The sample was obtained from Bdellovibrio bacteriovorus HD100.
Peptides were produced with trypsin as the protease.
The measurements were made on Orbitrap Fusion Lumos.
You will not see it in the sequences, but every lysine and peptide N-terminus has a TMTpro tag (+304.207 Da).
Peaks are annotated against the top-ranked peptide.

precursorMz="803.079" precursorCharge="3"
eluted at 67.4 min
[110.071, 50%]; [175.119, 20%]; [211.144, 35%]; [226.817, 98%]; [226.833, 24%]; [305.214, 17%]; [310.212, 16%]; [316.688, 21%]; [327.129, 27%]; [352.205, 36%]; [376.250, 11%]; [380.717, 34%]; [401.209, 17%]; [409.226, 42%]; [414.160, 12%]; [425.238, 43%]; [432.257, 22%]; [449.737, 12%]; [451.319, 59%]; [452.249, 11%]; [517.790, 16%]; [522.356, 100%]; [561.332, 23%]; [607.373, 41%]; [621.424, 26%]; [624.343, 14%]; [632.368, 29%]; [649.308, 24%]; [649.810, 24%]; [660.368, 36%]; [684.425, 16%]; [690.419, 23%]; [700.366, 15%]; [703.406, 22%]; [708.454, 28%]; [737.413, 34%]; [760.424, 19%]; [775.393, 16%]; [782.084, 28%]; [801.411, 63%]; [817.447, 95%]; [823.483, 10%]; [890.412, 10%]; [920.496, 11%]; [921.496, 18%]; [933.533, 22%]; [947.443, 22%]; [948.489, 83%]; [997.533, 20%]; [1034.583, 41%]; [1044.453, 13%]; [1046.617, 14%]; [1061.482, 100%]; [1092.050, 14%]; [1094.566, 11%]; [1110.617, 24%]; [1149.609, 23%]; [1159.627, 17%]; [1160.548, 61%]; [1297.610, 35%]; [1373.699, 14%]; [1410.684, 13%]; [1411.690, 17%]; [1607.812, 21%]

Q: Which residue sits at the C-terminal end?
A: Arginine, symbol R.

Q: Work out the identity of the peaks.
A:
y1 +R 175.119
y4 +SAV 432.257
y6 +VE 660.368
y7 +D 775.393
y8 +D 890.412
y9 +G 947.443
y10 +N 1061.482
y11 +V 1160.548
y12 +H 1297.610
y12++ 649.308
y13 +L 1410.684
b1 +M(+15.99) 452.249
b3 +TF 700.366
b4 +T 801.411
b6 +PV 997.533
b7 +L 1110.617
b8++ +H 624.343
y10-NH3 1044.453
b4-CH4SO 737.413
b6-CH4SO 933.533
b7-CH4SO 1046.617
int PVL 310.212
imm H 110.071
intact tag 305.214
y12++ 13C 649.810
y13 13C 1411.690

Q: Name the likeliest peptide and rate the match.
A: M(+15.99)TFTPVLHVNGDDVESAVR (confidence 99%)

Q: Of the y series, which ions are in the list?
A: y1, y4, y6, y7, y8, y9, y10, y11, y12 and y13.

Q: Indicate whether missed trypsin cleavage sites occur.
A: There are none.